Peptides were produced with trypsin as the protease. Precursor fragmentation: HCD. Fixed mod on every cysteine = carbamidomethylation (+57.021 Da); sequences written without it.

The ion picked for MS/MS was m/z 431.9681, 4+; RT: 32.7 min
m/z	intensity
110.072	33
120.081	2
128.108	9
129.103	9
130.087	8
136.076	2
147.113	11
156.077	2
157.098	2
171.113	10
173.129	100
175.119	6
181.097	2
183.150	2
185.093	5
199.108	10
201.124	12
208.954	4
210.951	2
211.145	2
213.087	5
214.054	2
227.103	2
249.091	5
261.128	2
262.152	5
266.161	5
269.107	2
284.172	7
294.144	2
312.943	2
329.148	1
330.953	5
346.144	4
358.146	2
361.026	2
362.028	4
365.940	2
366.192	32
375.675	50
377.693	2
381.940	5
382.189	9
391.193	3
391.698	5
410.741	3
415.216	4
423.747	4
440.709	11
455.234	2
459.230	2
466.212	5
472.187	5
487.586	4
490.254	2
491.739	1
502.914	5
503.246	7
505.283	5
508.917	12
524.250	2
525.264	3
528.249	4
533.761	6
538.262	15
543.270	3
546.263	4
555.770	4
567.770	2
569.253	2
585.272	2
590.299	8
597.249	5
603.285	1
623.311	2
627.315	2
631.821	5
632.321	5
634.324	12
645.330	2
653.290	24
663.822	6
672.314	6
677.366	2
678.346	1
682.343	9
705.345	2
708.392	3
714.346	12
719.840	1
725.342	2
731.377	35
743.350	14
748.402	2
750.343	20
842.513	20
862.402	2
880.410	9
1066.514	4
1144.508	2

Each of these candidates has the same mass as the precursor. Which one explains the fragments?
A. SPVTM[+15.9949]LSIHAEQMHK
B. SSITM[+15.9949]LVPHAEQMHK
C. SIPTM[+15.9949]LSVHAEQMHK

The peptide is SIPTM[+15.9949]LSVHAEQMHK (C).

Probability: 99%
Peak annotations: 147.113 [y1]; 284.172 [y2]; 415.216 [y3]; 543.270 [y4]; 672.314 [y5]; 743.350 [y6]; 880.410 [y7]; 440.709 [y7 2+]; 294.144 [y7 3+]; 1066.514 [y9]; 533.761 [y9 2+]; 590.299 [y10 2+]; 663.822 [y11 2+]; 714.346 [y12 2+]; 508.917 [y13 3+]; 381.940 [y13 4+]; 201.124 [b2]; 546.263 [b5]; 129.103 [y1-H2O]; 130.087 [y1-NH3]; 266.161 [y2-H2O]; 525.264 [y4-H2O]; 725.342 [y6-H2O]; 862.402 [y7-H2O]; 631.821 [y11-CH4SO 2+]; 682.343 [y12-CH4SO 2+]; 705.345 [y12-H2O 2+]; 528.249 [b5-H2O]; 173.129 [a2]; 329.148 [internal AEQ]; 346.144 [internal PTM[+15.9949]]; 459.230 [internal IPTM[+15.9949]]; 645.330 [internal PTM[+15.9949]LSV]; 110.072 [imm(H)]; 632.321 [y11-CH4SO 2+ isotope]